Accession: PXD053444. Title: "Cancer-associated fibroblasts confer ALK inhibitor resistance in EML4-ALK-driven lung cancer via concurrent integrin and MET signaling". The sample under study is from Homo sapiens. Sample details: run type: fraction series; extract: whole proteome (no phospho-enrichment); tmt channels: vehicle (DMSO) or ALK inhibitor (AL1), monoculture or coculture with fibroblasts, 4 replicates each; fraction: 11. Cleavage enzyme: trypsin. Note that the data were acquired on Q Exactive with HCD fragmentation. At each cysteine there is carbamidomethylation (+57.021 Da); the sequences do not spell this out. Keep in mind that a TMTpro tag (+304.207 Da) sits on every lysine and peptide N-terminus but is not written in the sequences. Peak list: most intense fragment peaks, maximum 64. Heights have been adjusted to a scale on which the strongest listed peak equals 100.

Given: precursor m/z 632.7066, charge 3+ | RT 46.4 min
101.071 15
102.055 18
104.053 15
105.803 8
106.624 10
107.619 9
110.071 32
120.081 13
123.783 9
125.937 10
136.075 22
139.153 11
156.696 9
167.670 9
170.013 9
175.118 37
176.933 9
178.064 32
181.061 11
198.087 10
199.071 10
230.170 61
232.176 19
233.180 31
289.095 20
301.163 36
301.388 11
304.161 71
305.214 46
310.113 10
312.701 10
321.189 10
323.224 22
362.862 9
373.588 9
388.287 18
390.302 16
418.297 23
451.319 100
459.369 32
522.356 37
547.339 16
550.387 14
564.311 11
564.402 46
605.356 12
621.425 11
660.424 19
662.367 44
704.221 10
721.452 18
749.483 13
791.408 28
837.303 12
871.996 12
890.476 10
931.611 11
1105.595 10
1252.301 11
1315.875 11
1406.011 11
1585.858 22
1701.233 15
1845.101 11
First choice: IEDEVTRQVAK
Conf.: 99%
Mass error: +0.3 ppm; Intensity explained: 30%; Cleavages seen: 9 of 10; From protein: Dystonin (DST, Q03001); Protein positions: 7278-7288; Order not shown by the fragments: T6-R7
Labelled peaks:
101.07: Q immonium
102.06: E immonium
305.21: tag ion
390.30: a(1)+
418.30: b(1)+
451.32: y(1)+
522.36: y(2)+
547.34: b(2)+
621.43: y(3)+
662.37: b(3)+
749.48: y(4)+
791.41: b(4)+
890.48: b(5)+